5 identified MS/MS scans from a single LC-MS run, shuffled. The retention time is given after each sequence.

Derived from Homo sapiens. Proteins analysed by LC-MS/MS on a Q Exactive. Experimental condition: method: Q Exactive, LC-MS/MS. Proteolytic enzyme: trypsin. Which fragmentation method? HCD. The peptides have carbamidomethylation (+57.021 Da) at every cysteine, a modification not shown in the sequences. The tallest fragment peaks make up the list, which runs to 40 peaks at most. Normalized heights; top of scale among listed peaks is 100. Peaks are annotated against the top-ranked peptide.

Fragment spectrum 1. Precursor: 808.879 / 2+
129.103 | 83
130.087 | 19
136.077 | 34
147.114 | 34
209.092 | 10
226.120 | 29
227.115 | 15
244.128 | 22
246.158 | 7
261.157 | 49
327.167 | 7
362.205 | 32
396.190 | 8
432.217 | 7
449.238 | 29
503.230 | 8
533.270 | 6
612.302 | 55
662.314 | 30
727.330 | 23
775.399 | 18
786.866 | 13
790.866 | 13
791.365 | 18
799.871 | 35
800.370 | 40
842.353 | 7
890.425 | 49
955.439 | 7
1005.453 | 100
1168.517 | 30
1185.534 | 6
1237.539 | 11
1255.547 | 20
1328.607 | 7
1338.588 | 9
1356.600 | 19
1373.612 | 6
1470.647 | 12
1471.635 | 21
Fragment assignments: 129.103 [y1-H2O]; 130.087 [y1-NH3]; 136.077 [Imm-Y]; 147.114 [y1]; 227.115 [b2-NH3]; 244.128 [y2-NH3]; 261.157 [y2]; 362.205 [y3]; 432.217 [b4]; 449.238 [y4]; 503.230 [b9++]; 533.270 [b5]; 612.302 [y5]; 662.314 [b6]; 727.330 [y6]; 775.399 [b7]; 799.871 [precursor-H2O++]; 800.370 [precursor-NH3++]; 842.353 [y7]; 890.425 [b8]; 955.439 [y8]; 1005.453 [b9]; 1168.517 [b10]; 1185.534 [y10]; 1237.539 [b11-H2O]; 1255.547 [b11]; 1328.607 [a12]; 1338.588 [b12-H2O]; 1356.600 [b12]; 1373.612 [y12]; 1470.647 [b13]
Leading candidate: SRSTTELDDYSTNK (secure)
Retention time: 41.0 min

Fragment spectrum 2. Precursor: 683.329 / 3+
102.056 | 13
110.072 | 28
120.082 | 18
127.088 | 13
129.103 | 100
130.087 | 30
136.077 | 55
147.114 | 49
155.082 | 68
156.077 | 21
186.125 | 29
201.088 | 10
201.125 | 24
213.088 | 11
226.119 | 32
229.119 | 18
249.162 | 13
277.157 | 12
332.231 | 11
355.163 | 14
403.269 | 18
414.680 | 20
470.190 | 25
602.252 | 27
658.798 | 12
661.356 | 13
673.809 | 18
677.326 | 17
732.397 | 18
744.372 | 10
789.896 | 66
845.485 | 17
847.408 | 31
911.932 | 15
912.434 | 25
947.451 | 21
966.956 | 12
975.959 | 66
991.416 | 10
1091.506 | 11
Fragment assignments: 102.056 [Imm-E]; 127.088 [a2]; 129.103 [y1-H2O]; 130.087 [y1-NH3]; 136.077 [Imm-Y]; 147.114 [y1]; 155.082 [b2]; 186.125 [internal-GK]; 201.088 [internal-AE]; 201.125 [internal-DL-CO]; 213.088 [internal-PD]; 226.119 [b3]; 229.119 [internal-DL]; 332.231 [y3]; 355.163 [b4]; 403.269 [y4]; 414.680 [b8++]; 470.190 [b5]; 602.252 [b11++]; 658.798 [b12++]; 661.356 [y6]; 677.326 [precursor-H2O+++]; 732.397 [y7]; 789.896 [y14++]; 845.485 [y8]; 847.408 [y15++]; 911.932 [y16++]; 912.434 [y16++ 13C]; 947.451 [y17++]; 966.956 [y18-H2O++]; 975.959 [y18++]; 991.416 [b9]
Leading candidate: PGAEN[Deamidated]SRDYPDLAEEAGKK (secure)
Retention time: 65.0 min

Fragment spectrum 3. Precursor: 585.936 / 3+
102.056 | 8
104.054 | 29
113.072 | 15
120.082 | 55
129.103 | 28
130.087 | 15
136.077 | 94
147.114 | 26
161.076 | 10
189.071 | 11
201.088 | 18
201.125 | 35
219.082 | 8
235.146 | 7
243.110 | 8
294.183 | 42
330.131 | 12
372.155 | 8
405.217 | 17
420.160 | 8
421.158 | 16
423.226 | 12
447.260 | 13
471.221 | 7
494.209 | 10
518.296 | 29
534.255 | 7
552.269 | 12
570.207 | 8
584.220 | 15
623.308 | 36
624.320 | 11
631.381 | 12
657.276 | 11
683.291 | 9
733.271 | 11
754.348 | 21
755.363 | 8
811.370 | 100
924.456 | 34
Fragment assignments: 102.056 [Imm-E]; 104.054 [Imm-M]; 120.082 [Imm-F]; 129.103 [y1-H2O]; 130.087 [y1-NH3]; 136.077 [Imm-Y]; 147.114 [y1]; 161.076 [internal-GM-CO]; 189.071 [internal-GM]; 201.088 [internal-AE]; 219.082 [internal-MS]; 294.183 [y2]; 330.131 [internal-AEE]; 405.217 [y3-H2O]; 421.158 [b4-H2O]; 423.226 [y3]; 534.255 [y4-H2O]; 552.269 [y4]; 570.207 [b5]; 623.308 [y5]; 733.271 [b6]; 754.348 [y6]; 811.370 [y7]; 924.456 [y8]
Leading candidate: YGMSMYVLGMAEEFK (secure)
Retention time: 206.1 min

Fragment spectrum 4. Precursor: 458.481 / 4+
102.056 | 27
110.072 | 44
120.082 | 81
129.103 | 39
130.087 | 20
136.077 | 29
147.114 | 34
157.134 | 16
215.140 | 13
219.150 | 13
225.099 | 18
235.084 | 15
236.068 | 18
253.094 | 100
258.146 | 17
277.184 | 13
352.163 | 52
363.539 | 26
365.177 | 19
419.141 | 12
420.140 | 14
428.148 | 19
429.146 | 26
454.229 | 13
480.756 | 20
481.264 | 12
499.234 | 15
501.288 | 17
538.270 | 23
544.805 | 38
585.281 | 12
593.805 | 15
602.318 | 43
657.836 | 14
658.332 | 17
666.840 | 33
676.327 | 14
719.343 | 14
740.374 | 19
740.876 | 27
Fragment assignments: 102.056 [Imm-E]; 110.072 [Imm-H]; 120.082 [Imm-F]; 129.103 [y1-H2O]; 130.087 [y1-NH3]; 136.077 [Imm-Y]; 147.114 [y1]; 225.099 [a2]; 235.084 [b2-H2O]; 253.094 [b2]; 277.184 [y4++]; 352.163 [b3]; 363.539 [y8+++]; 499.234 [b4]; 501.288 [y7++]; 544.805 [y8++]; 593.805 [y9-NH3++]; 602.318 [y9++]; 657.836 [y10-H2O++]; 658.332 [y10-NH3++]; 666.840 [y10++]; 740.374 [y11++]; 740.876 [y11++ 13C]
Leading candidate: DHVFEDSYRELHRK (secure)
Retention time: 54.6 min

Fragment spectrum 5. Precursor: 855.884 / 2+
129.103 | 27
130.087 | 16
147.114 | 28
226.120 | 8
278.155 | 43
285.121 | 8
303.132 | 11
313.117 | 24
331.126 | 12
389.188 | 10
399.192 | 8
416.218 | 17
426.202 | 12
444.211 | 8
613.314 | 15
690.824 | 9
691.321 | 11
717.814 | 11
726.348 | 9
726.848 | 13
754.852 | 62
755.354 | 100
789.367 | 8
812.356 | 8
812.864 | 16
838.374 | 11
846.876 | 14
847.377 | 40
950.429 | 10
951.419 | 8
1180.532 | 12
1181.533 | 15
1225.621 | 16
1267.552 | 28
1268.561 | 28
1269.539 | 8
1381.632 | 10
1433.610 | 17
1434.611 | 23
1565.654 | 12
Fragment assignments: 129.103 [y1-H2O]; 130.087 [y1-NH3]; 147.114 [y1]; 278.155 [y2]; 303.132 [a4]; 313.117 [b4-H2O]; 331.126 [b4]; 389.188 [y3-H2O]; 416.218 [a5]; 426.202 [b5-H2O]; 444.211 [b5]; 690.824 [y11++]; 691.321 [y11++ 13C]; 726.348 [y12++]; 726.848 [y12++ 13C]; 754.852 [y13++]; 755.354 [y13++ 13C]; 846.876 [precursor-H2O++]; 847.377 [precursor-NH3++]; 950.429 [y7]; 1180.532 [y9]; 1181.533 [y9 13C]; 1267.552 [y10]; 1268.561 [y10 13C]; 1433.610 [b13]; 1434.611 [b13 13C]
Leading candidate: SN[Deamidated]GALSTEEREEEMK (secure)
Retention time: 51.3 min